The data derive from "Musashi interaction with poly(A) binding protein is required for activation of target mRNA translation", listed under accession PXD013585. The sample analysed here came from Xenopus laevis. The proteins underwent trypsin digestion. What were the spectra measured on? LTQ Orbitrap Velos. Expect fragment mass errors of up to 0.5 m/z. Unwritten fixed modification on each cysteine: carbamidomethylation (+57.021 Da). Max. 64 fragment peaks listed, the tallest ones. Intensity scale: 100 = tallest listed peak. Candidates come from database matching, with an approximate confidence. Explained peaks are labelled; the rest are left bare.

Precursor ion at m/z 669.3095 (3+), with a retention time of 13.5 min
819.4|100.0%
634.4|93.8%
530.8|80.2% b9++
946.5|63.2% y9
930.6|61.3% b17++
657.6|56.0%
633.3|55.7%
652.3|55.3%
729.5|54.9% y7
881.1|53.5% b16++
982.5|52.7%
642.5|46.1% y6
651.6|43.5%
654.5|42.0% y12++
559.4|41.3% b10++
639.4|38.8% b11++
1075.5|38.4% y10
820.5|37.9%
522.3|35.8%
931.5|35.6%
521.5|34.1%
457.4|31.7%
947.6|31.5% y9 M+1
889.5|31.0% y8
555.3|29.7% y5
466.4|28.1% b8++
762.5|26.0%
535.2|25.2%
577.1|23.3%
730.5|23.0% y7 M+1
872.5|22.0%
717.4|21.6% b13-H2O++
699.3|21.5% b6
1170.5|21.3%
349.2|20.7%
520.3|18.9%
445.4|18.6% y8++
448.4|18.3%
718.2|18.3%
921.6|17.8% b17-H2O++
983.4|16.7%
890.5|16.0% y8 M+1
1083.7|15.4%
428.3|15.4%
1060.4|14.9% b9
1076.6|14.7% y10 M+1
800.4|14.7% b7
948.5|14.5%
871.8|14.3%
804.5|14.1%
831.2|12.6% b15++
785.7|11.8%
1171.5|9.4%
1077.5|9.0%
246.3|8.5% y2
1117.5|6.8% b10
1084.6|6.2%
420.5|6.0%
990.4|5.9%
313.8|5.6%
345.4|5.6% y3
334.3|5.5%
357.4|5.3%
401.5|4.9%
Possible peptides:
  SM[Oxidation]HQAQTMEGCSSPIVVK, probability 0.80
  AM[Oxidation]HQSQTMEGCSSPIVVK, probability 0.20
Neutral mass: 2004.907 Da